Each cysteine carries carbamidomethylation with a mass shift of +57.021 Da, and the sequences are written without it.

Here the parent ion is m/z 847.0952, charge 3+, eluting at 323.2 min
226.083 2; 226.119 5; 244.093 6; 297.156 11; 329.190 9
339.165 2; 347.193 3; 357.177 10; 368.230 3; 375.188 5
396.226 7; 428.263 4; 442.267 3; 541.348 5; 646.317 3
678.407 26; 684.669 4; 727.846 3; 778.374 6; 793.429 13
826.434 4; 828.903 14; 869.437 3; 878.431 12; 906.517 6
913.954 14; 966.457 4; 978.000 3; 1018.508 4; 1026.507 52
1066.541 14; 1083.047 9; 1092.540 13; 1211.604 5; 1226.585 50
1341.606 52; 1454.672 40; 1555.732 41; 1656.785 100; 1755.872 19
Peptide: SSSILPQAVTTLDCCLDHLVGPR
Conf.: 99%
PTMs: only the fixed ones; Elemental formula: C107H179N31O36S2; Precursor mass error: +2.6 ppm; Share of listed intensity explained: 91%; Bond coverage: 16 of 22; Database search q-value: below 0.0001; Measured neutral mass: 2538.264 Da; Order not fixed by the main ion series: S1-I4, P6-Q7, G21-R23
Interpreted peaks:
1656.785  y14
1026.507  y18++
1341.606  y11
1226.585  y10
1555.732  y13
1454.672  y12
678.407  y6
1755.872  y15
913.954  y16++
1066.541  y9
828.903  y14++
793.429  y7
878.431  y15++
297.156  int(PQA)
357.177  b4-H2O
329.190  y3
1083.047  y19++
396.226  int(PQAV)
778.374  y13++
244.093  b3-H2O
906.517  y8
541.348  y5
226.119  int(PQ)
375.188  b4
428.263  y4
347.193  a4
727.846  y12++
869.437  y15-H2O++

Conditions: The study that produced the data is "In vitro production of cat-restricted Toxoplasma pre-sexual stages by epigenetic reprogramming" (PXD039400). The study's record names Homo sapiens and Toxoplasma gondii RH. The sample: strain: RH AP2XII-1 mAID / AP2XI-2 mAID; material: infected human foreskin fibroblast cells; genotype: AP2XII-1 and AP2XI-2 conditional double knockdown (auxin-inducible degron); treatment: indole-3-acetic acid (AP2 depletion); time: 48 h; medium: DMEM with 10% fetal bovine serum. Protease: trypsin. The mass spectrometer used for acquisition was Q Exactive HF.